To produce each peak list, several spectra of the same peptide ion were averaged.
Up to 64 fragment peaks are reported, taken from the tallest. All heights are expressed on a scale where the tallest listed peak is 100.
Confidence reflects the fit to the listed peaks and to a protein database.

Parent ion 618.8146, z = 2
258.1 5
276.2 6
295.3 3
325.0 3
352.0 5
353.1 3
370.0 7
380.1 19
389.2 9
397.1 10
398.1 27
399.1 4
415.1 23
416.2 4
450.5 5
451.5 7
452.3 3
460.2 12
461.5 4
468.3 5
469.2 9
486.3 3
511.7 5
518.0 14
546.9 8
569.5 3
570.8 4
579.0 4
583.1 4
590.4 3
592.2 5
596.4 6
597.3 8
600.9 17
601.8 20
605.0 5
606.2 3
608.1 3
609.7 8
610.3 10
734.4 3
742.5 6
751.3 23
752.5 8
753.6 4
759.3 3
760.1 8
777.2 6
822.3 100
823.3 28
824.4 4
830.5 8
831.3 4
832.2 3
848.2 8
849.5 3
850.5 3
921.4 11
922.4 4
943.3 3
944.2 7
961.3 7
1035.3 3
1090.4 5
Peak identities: y(2) +EK (276.2) | y(3) +I (389.2) | y(4) +A (460.2) | y(6) +QY (751.3) | y(7) +A (822.3) | y(8) +V (921.4) | y(10)(2+) +GN (546.9) | b(5) (415.1) | b(8) +AQY (777.2) | b(9) +A (848.2) | b(10) +I (961.3) | b(11) +E (1090.4) | y(2)-18 (258.1) | b(5)-18 (397.1) | b(5)-17 (398.1) | b(6)-17 (469.2) | b(8)-18 (759.3) | b(10)-18 (943.3) | b(5)-17 isotope (399.1) | b(5) isotope (416.2) | y(7) isotope (823.3) | y(8) isotope (922.4)
Assignment: GSGNVAQYAIEK [0.99]
PTMs: none; Theoretical neutral mass: 1235.6146 Da; Matched intensity: 56%; Backbone bonds with an ion: 8 of 11; Protein match: NADP-specific glutamate dehydrogenase (gdhA, P00370); Position in protein: 239-250; Protein's organism: Escherichia coli

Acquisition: Origin (species): Escherichia coli. Fragmentation = CID. Fragment tolerance: 0.5 m/z.